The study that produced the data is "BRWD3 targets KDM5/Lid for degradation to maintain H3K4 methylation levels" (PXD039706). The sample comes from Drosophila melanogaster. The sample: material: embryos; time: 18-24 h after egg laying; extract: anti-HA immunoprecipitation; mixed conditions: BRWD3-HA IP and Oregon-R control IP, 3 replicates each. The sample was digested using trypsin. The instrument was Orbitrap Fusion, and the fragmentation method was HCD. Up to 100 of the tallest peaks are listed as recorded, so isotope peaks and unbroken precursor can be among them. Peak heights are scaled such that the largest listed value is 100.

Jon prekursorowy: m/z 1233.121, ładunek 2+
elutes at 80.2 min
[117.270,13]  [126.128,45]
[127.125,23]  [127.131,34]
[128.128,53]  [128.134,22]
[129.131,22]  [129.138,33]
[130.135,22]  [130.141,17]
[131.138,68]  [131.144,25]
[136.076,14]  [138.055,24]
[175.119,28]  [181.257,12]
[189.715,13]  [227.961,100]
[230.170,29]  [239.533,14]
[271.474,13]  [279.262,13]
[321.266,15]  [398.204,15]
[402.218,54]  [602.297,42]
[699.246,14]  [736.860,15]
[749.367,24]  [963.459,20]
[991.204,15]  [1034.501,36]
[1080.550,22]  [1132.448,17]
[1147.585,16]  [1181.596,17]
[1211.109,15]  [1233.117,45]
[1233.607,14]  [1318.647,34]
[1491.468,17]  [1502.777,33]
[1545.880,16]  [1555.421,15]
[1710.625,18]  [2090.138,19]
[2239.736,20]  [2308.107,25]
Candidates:
#1 [TMT6plex]-GDAEFVDAIHTSVYGMGTPIR (99%)
Elemental formula: C106[13C]4H170N27[15N]O34S
Intensity explained: 64%
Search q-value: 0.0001
Species: Drosophila melanogaster
Measured neutral mass: 2464.227 Da
Order taken from the database: G1-D2, A3-E4, V6-D7, V13-I20
Ion assignments:
126.128 → tag reporter
127.125 → tag reporter
127.131 → tag reporter
128.128 → tag reporter
128.134 → tag reporter
129.131 → tag reporter
129.138 → tag reporter
130.135 → tag reporter
130.141 → tag reporter
131.138 → tag reporter
131.144 → tag reporter
136.076 → imm(Y)
175.119 → y1
230.170 → cleaved tag
402.218 → b2
602.297 → b4
736.860 → b12(2+)
749.367 → b5
963.459 → b7
1034.501 → b8
1080.550 → y10
1147.585 → b9
1181.596 → y11
1233.117 → precursor(2+)
1318.647 → y12
1502.777 → y14